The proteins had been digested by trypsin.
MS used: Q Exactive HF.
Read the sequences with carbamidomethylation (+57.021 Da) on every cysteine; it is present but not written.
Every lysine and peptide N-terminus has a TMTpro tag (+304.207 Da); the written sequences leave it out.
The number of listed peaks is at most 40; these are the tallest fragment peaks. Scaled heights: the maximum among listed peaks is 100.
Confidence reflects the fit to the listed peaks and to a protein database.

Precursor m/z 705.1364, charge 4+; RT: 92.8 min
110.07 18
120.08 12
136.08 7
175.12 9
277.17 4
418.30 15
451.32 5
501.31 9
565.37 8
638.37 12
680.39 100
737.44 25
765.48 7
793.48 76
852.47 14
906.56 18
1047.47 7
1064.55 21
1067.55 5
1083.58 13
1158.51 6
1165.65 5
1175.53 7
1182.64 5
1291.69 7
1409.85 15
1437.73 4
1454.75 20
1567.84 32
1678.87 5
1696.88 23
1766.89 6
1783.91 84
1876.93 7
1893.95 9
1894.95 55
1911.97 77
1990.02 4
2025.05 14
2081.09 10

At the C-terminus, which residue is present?
Arginine, R.

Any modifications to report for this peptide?
No, none to report.

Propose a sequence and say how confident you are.
LFDLIQSELYARPDDVHVNIR
How sure: 99%

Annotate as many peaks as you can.
175.12 (y(1)+ +R) | 501.31 (y(4)+ +VNI) | 638.37 (y(5)+ +H) | 737.44 (y(6)+ +V) | 852.47 (y(7)+ +D) | 1064.55 (y(9)+ +PD) | 1291.69 (y(11)+ +AR) | 1454.75 (y(12)+ +Y) | 1567.84 (y(13)+ +L) | 1696.88 (y(14)+ +E) | 1783.91 (y(15)+ +S) | 1911.97 (y(16)+ +Q) | 2025.05 (y(17)+ +I) | 418.30 (b(1)+ +L) | 565.37 (b(2)+ +F) | 680.39 (b(3)+ +D) | 793.48 (b(4)+ +L) | 906.56 (b(5)+ +I) | 2081.09 (b(15)+) | 1437.73 (y(12)-NH3+) | 1678.87 (y(14)-H2O+) | 1766.89 (y(15)-NH3+) | 1893.95 (y(16)-H2O+) | 1894.95 (y(16)-NH3+) | 765.48 (a(4)+) | 110.07 (imm H) | 120.08 (imm F) | 136.08 (imm Y)